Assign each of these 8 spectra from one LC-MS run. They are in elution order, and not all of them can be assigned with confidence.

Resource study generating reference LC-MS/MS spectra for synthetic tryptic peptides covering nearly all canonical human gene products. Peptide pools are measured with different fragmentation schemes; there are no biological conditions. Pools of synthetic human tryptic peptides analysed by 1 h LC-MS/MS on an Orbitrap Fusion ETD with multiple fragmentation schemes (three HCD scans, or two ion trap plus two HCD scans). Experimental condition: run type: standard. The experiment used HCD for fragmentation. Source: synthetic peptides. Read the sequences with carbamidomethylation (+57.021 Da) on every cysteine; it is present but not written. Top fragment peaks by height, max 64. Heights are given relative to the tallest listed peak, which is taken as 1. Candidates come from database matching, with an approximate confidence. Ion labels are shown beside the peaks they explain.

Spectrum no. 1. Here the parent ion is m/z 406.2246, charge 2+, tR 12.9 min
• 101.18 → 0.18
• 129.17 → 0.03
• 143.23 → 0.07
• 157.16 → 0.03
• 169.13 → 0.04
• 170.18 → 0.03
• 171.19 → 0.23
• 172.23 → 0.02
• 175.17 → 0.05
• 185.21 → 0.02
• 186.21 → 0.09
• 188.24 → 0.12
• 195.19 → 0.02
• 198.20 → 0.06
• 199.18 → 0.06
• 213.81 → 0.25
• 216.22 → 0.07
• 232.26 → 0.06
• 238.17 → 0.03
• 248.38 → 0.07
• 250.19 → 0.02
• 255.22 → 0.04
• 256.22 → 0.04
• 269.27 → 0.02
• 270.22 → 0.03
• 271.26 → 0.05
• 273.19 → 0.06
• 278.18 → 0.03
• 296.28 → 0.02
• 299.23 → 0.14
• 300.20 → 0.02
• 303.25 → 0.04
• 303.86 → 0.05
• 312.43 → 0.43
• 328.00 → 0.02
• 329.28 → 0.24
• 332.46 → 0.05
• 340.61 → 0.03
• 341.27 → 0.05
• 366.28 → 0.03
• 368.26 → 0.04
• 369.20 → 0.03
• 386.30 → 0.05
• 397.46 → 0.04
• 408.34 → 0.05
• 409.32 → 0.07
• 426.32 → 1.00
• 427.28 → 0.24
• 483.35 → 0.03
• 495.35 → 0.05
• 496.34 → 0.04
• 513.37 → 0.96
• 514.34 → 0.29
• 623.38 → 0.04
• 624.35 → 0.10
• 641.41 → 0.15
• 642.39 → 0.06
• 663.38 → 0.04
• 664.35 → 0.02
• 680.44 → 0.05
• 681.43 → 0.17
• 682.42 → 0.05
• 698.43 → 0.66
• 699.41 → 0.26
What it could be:
* LGQSPPGR	60%

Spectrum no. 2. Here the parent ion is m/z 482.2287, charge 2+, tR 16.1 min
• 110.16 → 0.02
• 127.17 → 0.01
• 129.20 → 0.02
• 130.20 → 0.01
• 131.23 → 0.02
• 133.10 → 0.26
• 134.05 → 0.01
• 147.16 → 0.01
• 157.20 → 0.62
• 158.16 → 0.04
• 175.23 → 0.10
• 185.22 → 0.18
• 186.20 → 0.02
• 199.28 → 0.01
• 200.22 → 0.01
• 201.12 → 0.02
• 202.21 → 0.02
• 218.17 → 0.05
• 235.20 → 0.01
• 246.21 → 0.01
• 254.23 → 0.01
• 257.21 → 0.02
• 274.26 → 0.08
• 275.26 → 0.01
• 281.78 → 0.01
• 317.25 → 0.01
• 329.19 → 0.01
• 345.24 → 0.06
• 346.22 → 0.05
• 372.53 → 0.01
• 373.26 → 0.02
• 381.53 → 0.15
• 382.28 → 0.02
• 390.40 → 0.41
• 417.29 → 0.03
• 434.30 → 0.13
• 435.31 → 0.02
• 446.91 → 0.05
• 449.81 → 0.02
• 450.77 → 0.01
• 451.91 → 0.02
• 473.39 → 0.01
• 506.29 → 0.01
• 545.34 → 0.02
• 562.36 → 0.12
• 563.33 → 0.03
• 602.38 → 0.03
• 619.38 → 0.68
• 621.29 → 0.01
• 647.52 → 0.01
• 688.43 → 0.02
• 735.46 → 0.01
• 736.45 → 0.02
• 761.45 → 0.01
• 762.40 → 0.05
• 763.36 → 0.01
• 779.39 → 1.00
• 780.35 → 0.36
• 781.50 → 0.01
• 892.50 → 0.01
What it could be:
* ALCGQCVR	60%

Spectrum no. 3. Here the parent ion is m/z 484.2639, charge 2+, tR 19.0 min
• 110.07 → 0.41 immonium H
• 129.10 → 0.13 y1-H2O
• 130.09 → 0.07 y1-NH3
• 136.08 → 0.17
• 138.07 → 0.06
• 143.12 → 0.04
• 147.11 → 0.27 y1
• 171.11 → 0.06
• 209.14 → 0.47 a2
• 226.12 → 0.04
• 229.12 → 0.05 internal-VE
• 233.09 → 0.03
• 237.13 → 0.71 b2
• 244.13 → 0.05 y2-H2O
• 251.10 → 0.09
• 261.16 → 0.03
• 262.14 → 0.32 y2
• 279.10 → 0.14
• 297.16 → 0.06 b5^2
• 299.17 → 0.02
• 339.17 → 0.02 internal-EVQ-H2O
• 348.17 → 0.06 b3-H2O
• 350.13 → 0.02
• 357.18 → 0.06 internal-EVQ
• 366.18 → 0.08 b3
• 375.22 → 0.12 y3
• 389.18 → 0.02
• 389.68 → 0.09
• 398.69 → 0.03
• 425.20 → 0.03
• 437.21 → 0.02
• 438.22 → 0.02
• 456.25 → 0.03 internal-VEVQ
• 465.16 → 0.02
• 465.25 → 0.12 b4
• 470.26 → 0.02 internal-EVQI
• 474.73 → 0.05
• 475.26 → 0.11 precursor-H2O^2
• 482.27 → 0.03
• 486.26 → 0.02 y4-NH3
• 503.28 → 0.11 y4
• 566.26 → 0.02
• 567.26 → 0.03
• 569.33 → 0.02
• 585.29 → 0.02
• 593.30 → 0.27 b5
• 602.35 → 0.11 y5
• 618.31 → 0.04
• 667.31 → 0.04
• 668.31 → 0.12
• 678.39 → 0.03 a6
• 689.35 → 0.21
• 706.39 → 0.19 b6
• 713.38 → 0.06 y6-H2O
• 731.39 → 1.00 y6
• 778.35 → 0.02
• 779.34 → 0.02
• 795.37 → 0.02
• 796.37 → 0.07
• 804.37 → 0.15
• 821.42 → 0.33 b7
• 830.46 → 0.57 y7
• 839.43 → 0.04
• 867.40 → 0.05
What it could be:
* HVEVQIDK	99%
Likely co-fragmented peptide: YDADLENK [z=2] - 261.16 = y2 | 279.10 = b2 | 350.13 = b3 | 465.16 = b4 | 618.31 = y5 | 689.35 = y6 | 804.37 = y7

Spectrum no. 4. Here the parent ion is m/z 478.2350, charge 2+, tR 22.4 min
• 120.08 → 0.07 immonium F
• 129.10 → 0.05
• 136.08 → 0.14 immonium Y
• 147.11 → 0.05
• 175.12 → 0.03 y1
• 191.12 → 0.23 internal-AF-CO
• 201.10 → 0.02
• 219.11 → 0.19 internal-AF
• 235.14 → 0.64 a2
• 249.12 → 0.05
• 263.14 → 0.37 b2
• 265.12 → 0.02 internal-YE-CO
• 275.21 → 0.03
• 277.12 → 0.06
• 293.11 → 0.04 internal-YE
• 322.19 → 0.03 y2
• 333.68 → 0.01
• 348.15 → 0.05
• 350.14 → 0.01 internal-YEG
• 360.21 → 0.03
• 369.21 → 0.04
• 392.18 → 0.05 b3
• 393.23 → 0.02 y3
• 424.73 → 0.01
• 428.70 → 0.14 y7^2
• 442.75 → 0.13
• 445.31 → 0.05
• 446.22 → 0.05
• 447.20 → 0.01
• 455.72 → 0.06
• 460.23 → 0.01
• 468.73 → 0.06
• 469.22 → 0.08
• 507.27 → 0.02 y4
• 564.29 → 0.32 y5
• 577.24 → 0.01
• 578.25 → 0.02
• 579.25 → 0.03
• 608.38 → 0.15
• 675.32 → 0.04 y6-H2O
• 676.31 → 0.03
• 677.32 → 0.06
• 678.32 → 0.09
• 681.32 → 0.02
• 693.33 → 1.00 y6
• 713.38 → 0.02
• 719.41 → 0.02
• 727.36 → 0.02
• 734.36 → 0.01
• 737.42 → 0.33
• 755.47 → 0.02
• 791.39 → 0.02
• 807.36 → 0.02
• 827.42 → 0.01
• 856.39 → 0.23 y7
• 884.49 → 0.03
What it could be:
* VYEGNAFR	99%

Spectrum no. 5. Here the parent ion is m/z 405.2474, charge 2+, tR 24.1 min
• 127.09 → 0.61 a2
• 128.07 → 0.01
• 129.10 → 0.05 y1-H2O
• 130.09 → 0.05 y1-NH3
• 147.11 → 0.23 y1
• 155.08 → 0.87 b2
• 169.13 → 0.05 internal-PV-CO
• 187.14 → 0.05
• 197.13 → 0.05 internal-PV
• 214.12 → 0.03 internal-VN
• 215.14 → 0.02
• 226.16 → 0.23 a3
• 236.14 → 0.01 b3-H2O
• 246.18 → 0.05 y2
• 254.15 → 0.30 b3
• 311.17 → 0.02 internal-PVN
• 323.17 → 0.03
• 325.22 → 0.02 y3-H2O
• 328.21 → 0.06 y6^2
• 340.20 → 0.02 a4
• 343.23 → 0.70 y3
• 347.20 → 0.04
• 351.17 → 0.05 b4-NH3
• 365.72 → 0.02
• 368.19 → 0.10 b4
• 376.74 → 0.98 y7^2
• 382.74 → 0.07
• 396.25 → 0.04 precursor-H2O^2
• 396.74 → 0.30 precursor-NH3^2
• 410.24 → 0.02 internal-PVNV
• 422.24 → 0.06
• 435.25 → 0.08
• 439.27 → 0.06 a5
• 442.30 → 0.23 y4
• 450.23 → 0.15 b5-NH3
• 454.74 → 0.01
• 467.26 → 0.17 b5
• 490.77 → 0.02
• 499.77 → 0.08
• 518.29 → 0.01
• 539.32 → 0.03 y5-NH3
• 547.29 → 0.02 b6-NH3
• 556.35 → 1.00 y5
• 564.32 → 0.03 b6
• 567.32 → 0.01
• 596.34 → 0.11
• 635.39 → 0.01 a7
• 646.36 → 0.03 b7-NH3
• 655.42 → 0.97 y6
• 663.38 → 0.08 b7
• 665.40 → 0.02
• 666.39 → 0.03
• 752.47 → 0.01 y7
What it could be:
* GPVNVPVK	99%

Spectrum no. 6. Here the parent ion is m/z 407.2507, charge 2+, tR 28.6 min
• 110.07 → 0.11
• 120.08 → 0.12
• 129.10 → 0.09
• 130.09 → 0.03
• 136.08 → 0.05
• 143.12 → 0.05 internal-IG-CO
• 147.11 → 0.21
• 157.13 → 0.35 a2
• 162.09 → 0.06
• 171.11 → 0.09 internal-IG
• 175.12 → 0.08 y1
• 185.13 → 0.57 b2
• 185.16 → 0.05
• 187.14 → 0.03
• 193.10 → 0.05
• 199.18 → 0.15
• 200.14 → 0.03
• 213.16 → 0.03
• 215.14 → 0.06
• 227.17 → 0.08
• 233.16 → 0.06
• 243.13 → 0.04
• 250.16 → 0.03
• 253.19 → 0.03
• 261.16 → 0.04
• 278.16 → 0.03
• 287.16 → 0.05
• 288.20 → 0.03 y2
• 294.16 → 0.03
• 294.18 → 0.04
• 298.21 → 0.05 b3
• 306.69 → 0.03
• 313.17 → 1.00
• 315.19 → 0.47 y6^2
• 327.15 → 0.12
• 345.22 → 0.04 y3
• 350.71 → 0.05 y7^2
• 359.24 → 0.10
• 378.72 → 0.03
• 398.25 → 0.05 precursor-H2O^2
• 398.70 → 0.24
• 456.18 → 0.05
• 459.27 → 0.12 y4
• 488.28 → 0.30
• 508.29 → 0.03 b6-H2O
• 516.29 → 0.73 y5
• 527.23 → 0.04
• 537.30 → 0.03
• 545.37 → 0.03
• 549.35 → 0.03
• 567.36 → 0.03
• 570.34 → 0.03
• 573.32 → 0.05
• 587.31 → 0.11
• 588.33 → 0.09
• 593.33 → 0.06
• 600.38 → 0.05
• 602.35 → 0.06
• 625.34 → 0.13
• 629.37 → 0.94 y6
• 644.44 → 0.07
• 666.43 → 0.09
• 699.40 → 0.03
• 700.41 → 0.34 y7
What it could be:
* LAIGNGIR	99%

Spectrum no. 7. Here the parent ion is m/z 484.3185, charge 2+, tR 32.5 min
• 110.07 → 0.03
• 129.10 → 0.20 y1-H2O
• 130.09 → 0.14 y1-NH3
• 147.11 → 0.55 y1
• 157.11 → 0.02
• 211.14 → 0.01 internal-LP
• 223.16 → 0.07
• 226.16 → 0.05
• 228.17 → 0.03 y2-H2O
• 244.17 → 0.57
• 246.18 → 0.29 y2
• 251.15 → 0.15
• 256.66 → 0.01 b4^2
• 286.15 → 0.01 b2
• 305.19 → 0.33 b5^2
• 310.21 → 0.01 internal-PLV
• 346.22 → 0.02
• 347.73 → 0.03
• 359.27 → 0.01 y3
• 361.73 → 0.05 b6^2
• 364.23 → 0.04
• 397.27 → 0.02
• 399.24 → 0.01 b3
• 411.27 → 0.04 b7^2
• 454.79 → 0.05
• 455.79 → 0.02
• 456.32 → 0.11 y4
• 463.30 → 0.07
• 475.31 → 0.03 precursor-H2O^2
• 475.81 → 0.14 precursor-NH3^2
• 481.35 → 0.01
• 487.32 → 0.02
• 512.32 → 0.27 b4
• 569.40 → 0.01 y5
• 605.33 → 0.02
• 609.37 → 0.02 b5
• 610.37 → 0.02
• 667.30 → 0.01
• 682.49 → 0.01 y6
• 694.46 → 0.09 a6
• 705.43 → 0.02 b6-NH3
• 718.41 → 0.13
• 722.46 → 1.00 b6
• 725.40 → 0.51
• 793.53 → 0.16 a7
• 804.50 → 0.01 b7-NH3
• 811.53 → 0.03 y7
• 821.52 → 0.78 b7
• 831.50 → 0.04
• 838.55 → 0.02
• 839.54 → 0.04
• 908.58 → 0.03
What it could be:
* REILPLVK	99%
Likely co-fragmented peptide: HILVFDPK [z=2] - 244.17 = y2 | 251.15 = b2 | 364.23 = b3 | 463.30 = b4 | 605.33 = y5 | 610.37 = b5 | 718.41 = y6 | 725.40 = b6 | 831.50 = y7

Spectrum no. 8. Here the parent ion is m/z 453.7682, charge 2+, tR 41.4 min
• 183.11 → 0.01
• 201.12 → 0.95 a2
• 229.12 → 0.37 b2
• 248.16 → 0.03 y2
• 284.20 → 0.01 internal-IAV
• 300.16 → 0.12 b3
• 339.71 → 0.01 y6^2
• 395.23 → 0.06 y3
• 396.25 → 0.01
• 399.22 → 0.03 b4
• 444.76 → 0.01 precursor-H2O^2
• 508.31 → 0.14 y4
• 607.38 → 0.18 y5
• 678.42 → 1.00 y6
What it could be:
* DIAVIFTK	99%